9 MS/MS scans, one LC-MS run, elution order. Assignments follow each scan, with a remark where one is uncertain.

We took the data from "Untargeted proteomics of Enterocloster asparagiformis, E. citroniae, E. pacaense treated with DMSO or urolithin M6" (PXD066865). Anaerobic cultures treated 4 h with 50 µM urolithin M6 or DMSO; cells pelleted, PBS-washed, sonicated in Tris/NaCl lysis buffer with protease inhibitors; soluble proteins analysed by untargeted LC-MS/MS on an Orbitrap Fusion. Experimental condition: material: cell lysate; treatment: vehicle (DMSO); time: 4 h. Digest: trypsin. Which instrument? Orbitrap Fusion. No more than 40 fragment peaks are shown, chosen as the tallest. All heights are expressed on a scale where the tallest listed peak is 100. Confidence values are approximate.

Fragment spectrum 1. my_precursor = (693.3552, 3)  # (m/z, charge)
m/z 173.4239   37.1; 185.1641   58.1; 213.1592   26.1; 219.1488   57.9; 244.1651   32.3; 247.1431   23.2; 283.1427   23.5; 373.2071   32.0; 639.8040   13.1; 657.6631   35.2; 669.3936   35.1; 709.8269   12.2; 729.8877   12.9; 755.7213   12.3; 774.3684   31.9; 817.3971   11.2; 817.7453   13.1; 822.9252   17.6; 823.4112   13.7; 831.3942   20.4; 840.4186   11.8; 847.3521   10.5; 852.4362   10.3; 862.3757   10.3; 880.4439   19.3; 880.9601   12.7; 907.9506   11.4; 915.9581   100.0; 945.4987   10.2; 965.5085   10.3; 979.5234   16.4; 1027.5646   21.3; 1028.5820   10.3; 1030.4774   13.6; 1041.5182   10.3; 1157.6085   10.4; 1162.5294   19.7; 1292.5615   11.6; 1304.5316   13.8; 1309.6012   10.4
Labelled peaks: y3 373.2071 | y6 669.3936 | y13 2+ 729.8877 | y14 2+ 822.9252 | y15 2+ 880.4439 | y16 2+ 915.9581 | y17 2+ 965.5085 | b2 247.1431 | b10 1162.5294 | b11 1309.6012 | b11-NH3 1292.5615 | a2 219.1488
Plausible peptides:
#1 FVADWSRENGFVPAKPEK at M+1	0.99
Modified residues: none
Monoisotopic mass: 2076.0429 Da
Backbone bonds with an ion: 9 of 17
Precursor neutral mass: 2077.044 Da (M+1 peak)
Order not fixed by the main ion series: S6-G10, P13-K15, P16-K18

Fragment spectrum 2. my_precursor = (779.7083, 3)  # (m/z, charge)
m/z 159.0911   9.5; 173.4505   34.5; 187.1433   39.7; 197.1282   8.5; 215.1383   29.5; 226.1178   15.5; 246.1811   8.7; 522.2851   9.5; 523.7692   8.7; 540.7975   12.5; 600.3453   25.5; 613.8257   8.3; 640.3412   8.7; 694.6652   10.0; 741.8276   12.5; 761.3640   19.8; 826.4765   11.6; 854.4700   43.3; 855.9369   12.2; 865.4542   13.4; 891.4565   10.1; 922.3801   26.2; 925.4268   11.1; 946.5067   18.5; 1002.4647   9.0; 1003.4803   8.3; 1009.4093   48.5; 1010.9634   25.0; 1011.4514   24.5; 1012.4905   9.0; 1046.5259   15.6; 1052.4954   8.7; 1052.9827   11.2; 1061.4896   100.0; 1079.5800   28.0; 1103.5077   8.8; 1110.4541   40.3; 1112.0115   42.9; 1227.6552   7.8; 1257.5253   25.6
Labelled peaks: y2 246.1811 | y5 600.3453 | y6 761.3640 | y7 922.3801 | y8 1009.4093 | y9 1110.4541 | y10 1257.5253 | y12 2+ 741.8276 | y17 2+ 1010.9634 | y18 2+ 1061.4896 | y19 2+ 1112.0115 | b2 215.1383 | b8 854.4700 | b10 1079.5800 | b11 2+ 613.8257 | y18-NH3 2+ 1052.9827 | y19-NH3 2+ 1103.5077 | b2-H2O 197.1282 | a2 187.1433 | a8 826.4765 | int(PQ) 226.1178 | immonium W 159.0911
Plausible peptides:
#1 ITTGDRPLPQFTSC[+58.0055]C[+58.0055]PAWVK at M+1	0.90
Precursor neutral mass: 2336.103 Da (M+1 peak)

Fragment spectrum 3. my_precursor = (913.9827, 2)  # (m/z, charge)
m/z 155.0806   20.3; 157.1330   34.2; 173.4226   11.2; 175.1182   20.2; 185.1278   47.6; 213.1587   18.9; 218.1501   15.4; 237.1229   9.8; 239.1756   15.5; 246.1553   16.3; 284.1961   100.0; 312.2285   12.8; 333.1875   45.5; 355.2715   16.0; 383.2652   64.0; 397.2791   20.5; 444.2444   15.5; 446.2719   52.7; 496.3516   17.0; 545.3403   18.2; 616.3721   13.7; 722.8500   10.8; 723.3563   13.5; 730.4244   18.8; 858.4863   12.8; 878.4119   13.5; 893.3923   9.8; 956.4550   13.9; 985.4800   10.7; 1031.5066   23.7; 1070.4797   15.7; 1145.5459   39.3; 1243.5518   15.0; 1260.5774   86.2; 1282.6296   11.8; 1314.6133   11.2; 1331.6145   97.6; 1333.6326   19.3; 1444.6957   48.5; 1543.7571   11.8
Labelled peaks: y1 175.1182 | y2 246.1553 | y3 333.1875 | y4 446.2719 | y5 545.3403 | y9 1031.5066 | y10 1145.5459 | y11 1260.5774 | y12 1331.6145 | y13 1444.6957 | y13 2+ 722.8500 | y14 1543.7571 | b2 185.1278 | b3 284.1961 | b4 383.2652 | b5 496.3516 | b12 1282.6296 | y11-NH3 1243.5518 | a2 157.1330 | a4 355.2715 | int(LV) 213.1587 | int(LVV) 312.2285 | y13 2+ isotope 723.3563
Plausible peptides:
#1 ALVVLADNDQNT(fo)VLSAR	0.85
#2 another sequence or form	0.15
Modified residues: formylation on T12
Monoisotopic mass: 1825.9534 Da
Error: -1.4 ppm
Backbone bonds with an ion: 12 of 16
Precursor neutral mass: 1825.951 Da
Order not fixed by the main ion series: A1-L2, D9-T12

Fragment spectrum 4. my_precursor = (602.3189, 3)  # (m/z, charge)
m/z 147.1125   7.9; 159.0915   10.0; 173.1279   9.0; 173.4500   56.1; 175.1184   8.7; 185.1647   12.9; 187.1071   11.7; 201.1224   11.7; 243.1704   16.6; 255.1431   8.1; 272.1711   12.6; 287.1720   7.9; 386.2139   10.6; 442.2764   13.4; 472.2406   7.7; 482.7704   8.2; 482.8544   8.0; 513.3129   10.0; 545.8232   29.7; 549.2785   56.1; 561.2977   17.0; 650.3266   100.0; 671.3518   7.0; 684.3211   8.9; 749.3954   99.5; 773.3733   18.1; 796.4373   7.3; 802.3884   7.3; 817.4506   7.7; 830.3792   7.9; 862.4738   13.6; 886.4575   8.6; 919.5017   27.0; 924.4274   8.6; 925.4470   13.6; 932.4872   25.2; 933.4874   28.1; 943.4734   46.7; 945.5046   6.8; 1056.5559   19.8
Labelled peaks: y1 175.1184 | y2 272.1711 | y3 386.2139 | y4 549.2785 | y5 650.3266 | y6 749.3954 | y7 862.4738 | y8 919.5017 | b4 472.2406 | b7 773.3733 | b8 886.4575 | b9 943.4734 | b10 1056.5559 | y2-NH3 255.1431 | b6-H2O 684.3211 | int(VT-CO) 173.1279 | int(VT) 201.1224
Plausible peptides:
#1 GK(cm)DLETALGIVTYNPR	0.70
#2 another sequence or form	0.30
Precursor neutral mass: 1803.935 Da

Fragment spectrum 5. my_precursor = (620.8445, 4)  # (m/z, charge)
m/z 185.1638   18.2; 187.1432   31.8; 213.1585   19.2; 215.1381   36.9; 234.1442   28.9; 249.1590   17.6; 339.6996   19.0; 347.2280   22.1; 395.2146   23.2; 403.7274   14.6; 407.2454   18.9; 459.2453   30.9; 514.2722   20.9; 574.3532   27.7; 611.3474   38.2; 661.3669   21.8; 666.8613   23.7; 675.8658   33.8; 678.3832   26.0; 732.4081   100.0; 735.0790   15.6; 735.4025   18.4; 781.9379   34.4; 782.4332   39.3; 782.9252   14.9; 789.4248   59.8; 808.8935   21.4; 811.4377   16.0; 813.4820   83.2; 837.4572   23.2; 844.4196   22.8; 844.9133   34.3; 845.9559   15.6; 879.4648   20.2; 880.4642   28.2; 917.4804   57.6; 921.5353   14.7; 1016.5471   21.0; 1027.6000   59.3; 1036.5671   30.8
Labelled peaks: y2 234.1442 | y3 347.2280 | y5 574.3532 | y8 921.5353 | y9 1036.5671 | y11 2+ 611.3474 | y12 2+ 675.8658 | y13 2+ 732.4081 | y14 2+ 781.9379 | y19 3+ 735.0790 | b5 661.3669 | b6 789.4248 | b6 2+ 395.2146 | b7 917.4804 | b7 2+ 459.2453 | b8 1016.5471 | y12-H2O 2+ 666.8613 | y15-NH3 2+ 837.4572 | a2 249.1590 | int(VL-CO) 185.1638 | int(VL) 213.1585 | y14 2+ isotope 782.4332
Plausible peptides:
#1 YIRDLQQVLEGKDFSINIISK at M+1	0.99
Modified residues: none
Monoisotopic mass: 2478.3482 Da
Backbone bonds with an ion: 12 of 20
Precursor neutral mass: 2479.349 Da (M+1 peak)
Order not fixed by the main ion series: Y1-I2, R3-L5, G11-K12, F14-I16, N17-I18, S20-K21

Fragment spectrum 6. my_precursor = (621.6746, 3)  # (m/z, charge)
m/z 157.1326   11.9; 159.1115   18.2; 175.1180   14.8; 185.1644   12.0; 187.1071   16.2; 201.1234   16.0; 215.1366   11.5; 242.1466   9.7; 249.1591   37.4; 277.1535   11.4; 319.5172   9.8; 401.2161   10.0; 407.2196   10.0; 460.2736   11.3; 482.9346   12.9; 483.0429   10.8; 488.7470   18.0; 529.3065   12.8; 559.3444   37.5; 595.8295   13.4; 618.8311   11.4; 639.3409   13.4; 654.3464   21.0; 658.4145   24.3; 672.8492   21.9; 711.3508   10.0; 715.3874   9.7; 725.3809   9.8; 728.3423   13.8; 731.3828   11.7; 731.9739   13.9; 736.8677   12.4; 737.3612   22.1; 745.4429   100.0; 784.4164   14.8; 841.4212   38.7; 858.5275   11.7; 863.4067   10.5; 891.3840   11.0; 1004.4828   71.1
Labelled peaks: y4 460.2736 | y5 559.3444 | y6 658.4145 | y7 745.4429 | y8 858.5275 | b2 277.1535 | b7 841.4212 | b8 1004.4828 | y14-H2O 2+ 784.4164 | a2 249.1591 | int(SV-CO) 159.1115 | int(SV) 187.1071 | int(IS) 201.1234
Plausible peptides:
#1 YIQLHDAYISVVEALK at M+1	0.99
Modified residues: none
Monoisotopic mass: 1860.9985 Da
Backbone bonds with an ion: 7 of 15
Precursor neutral mass: 1862.002 Da (M+1 peak)
Order not fixed by the main ion series: Y1-I2, Q3-A7, E13-K16

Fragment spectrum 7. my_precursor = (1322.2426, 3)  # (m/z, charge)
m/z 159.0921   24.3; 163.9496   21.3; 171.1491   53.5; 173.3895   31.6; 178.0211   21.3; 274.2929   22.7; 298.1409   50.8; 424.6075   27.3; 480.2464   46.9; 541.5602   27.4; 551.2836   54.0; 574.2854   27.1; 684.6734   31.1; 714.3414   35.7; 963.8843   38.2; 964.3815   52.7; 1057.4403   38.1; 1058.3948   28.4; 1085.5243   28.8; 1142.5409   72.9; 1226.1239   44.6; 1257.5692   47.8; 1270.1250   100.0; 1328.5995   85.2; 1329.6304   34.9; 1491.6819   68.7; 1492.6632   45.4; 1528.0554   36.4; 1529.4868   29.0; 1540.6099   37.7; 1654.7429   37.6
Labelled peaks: y4 480.2464 | y5 551.2836 | y6 714.3414 | y10 1085.5243 | y11 1142.5409 | y12 1257.5692 | y13 1328.5995 | y14 1491.6819 | y15 1654.7429 | a2 171.1491 | immonium W 159.0921
Plausible peptides:
#1 VVAAEMLDRDRYDDDEDNWYYADGSGNIYAGEFK at M+2	0.90
Modified residues: none
Monoisotopic mass: 3961.7013 Da
Backbone bonds with an ion: 9 of 33
Precursor neutral mass: 3963.706 Da (M+2 peak)
Order not fixed by the main ion series: V1-W19, S25-I28, G31-K34

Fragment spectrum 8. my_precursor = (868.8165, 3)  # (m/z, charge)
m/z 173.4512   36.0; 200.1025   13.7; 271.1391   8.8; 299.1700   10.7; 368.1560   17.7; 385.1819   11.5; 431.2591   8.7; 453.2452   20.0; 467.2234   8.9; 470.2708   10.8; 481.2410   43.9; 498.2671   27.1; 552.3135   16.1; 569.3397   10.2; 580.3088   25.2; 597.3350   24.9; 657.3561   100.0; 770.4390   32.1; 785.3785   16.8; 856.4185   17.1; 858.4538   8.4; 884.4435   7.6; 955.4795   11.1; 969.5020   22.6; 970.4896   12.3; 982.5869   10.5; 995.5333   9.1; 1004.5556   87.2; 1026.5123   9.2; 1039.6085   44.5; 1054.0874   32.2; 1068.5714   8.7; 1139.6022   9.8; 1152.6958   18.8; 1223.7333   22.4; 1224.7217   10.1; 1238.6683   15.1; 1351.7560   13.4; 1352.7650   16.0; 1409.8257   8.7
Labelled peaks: y4 431.2591 | y6 657.3561 | y7 770.4390 | y9 982.5869 | y10 1039.6085 | y11 1152.6958 | y12 1223.7333 | y13 1409.8257 | y20 2+ 1004.5556 | y21 2+ 1054.0874 | b3 200.1025 | b4 271.1391 | b5 385.1819 | b6 498.2671 | b7 597.3350 | b5-NH3 368.1560 | b6-NH3 481.2410 | b7-NH3 580.3088 | a6 470.2708 | a7 569.3397 | int(ANI) 299.1700
Plausible peptides:
#1 AGAANIVPNSTGAAK(cm)AIGLVIPELNGK	0.75
#2 another sequence or form	0.25
Precursor neutral mass: 2603.428 Da

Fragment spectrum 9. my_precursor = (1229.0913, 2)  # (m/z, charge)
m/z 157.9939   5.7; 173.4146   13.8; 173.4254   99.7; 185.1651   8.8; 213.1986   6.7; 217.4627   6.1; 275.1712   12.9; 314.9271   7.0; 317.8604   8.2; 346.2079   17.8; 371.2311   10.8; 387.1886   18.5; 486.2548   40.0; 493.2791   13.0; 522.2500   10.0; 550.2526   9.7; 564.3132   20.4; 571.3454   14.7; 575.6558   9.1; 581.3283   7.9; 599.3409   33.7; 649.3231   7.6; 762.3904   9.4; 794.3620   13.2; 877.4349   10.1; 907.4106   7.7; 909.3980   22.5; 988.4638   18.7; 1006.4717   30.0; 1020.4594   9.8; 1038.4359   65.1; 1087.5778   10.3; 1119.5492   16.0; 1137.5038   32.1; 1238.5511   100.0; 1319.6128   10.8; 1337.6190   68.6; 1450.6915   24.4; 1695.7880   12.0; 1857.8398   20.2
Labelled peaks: y3 275.1712 | y4 346.2079 | y5 493.2791 | y6 564.3132 | y8 794.3620 | y9 909.3980 | y10 1038.4359 | y11 1137.5038 | y12 1238.5511 | y13 1337.6190 | y14 1450.6915 | y17 1857.8398 | b5 486.2548 | b6 599.3409 | b8 877.4349 | b9 1006.4717 | b10 1119.5492 | y13-H2O 1319.6128 | b6-H2O 581.3283 | b9-H2O 988.4638 | a2 185.1651 | a6 571.3454 | int(LDTG) 387.1886
Plausible peptides:
#1 VLDTGIYDEIVTVEDDDAFAGAK at M+1	0.99
Modified residues: none
Monoisotopic mass: 2455.1642 Da
Backbone bonds with an ion: 14 of 22
Precursor neutral mass: 2456.168 Da (M+1 peak)
Order not fixed by the main ion series: V1-G5, Y7-D8, G21-K23